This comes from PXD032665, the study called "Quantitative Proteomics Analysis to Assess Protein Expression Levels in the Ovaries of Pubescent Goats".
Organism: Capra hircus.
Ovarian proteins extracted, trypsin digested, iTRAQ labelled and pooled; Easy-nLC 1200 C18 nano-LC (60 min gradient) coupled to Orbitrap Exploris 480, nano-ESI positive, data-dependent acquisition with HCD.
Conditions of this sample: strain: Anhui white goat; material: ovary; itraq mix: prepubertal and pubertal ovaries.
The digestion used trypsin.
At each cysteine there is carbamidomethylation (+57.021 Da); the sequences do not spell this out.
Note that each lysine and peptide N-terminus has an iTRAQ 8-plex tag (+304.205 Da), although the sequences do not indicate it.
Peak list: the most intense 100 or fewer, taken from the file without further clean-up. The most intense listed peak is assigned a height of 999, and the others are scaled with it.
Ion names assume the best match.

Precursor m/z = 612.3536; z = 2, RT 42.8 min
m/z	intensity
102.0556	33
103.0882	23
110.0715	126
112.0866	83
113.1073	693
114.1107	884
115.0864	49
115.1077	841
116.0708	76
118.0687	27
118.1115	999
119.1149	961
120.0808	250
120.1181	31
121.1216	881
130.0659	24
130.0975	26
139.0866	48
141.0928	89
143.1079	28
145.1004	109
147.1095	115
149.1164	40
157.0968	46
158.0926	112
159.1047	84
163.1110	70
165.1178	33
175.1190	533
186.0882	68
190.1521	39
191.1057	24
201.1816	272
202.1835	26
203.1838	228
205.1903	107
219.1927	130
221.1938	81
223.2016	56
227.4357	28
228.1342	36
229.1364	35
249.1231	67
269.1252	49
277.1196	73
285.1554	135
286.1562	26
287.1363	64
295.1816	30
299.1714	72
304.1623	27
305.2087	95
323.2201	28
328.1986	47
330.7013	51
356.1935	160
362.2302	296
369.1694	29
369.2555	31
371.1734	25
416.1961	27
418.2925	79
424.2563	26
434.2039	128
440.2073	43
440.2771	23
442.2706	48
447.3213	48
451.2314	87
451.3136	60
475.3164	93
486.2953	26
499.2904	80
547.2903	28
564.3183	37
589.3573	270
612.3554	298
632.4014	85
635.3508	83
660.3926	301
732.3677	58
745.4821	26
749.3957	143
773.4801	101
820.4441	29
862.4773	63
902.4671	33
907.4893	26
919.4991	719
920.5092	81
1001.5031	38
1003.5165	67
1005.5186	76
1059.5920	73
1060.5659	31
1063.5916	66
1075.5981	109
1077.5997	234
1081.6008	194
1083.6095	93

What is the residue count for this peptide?
8 residues in total.

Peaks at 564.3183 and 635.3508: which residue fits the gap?
A difference of 71.0325 is observed; it matches alanine (A), residue mass 71.0371.

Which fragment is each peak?
118.1115 = tag reporter, 119.1149 = tag reporter, 114.1107 = tag reporter, 121.1216 = tag reporter, 115.1077 = tag reporter, 113.1073 = tag reporter, 175.1190 = y1, 660.3926 = b4, 612.3554 = prec++, 362.2302 = b1, 589.3573 = b3, 749.3957 = y6, 434.2039 = y3-NH3, 158.0926 = y1-NH3, 773.4801 = b5, 475.3164 = b2, 451.2314 = y3, 632.4014 = a4, 635.3508 = y5, 112.0866 = imm. R-NH3, 299.1714 = int INA, 287.1363 = y2-NH3, 862.4773 = y7, 732.3677 = y6-NH3, 447.3213 = a2, 564.3183 = y4, 102.0556 = imm. E, 120.1181 = tag reporter, 547.2903 = y4-NH3, 304.1623 = y2, 745.4821 = a5

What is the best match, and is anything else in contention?
* GINAIFER: 0.99

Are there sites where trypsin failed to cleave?
There are none.